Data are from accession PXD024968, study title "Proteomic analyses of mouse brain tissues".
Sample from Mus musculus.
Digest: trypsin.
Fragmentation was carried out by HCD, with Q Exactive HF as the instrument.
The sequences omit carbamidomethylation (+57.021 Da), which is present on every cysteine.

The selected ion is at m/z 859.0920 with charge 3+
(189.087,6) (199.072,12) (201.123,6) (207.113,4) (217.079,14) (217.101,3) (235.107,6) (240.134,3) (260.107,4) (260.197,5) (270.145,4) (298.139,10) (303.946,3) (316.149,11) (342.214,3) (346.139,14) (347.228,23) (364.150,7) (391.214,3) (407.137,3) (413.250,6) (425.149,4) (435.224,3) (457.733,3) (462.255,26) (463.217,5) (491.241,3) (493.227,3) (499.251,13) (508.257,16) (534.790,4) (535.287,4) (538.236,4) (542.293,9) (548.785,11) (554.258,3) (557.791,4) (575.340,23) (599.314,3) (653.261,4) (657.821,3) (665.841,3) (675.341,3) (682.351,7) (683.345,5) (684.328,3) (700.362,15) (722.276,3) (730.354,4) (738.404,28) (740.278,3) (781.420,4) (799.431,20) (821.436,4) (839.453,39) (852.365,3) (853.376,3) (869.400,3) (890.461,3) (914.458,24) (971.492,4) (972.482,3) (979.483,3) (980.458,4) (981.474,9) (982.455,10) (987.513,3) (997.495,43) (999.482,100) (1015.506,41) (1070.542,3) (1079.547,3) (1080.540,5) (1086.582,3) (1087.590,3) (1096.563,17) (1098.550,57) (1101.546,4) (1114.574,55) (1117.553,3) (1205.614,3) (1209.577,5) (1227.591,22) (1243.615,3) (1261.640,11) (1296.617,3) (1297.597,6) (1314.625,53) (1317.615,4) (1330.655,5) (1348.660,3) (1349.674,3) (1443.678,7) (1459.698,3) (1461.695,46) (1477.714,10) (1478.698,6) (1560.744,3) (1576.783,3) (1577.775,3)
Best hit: KVNAEGTVDTVFSEVCTYLDSLK (confident, 99%)
Error: +0.7 ppm
Bonds covered: 19 of 22
Source protein: Adenylate kinase isoenzyme 1 (Ak1, Q9R0Y5)
Species: Mus musculus
Neutral mass: 2574.254 Da
Peak annotations:
201.12  TV internal
207.11  FS-CO internal
235.11  FS internal
260.11  VC internal
260.20  y2
298.14  TVD-H2O internal
316.15  TVD internal
342.21  b3
346.14  FSE-H2O internal
347.23  y3
364.15  FSE internal
391.21  b8-H2O++
407.14  CTY-H2O internal
413.25  b4
425.15  CTY internal
435.22  TVFS internal
457.73  b9++
462.26  y4
463.22  DTVF internal
491.24  y8-H2O++
493.23  TYLD internal
499.25  b10-H2O++
508.26  b10++
538.24  CTYL internal
542.29  b5
548.79  b11-H2O++
557.79  b11++
575.34  y5
599.31  b6
657.82  y11++
665.84  b13-H2O++
682.35  b7-H2O
700.36  b7
730.35  b14-H2O++
738.40  y6
781.42  b8-H2O
799.43  b8
821.44  y7-H2O
839.45  y7
914.46  b9
980.46  y17-NH3++
981.47  y8-H2O
982.46  y8-NH3
987.51  a10
997.50  b10-H2O
999.48  y8
1015.51  b10
1080.54  y9-H2O
1086.58  a11
1087.59  a11 iso1
1096.56  b11-H2O
1098.55  y9
1114.57  b11
1209.58  y10-H2O
1227.59  y10
1261.64  b12
1296.62  y11-H2O
1297.60  y11-NH3
1314.63  y11
1330.66  b13-H2O
1443.68  y12-H2O
1459.70  b14-H2O
1461.70  y12
1477.71  b14
1576.78  b15
1577.78  b15 iso1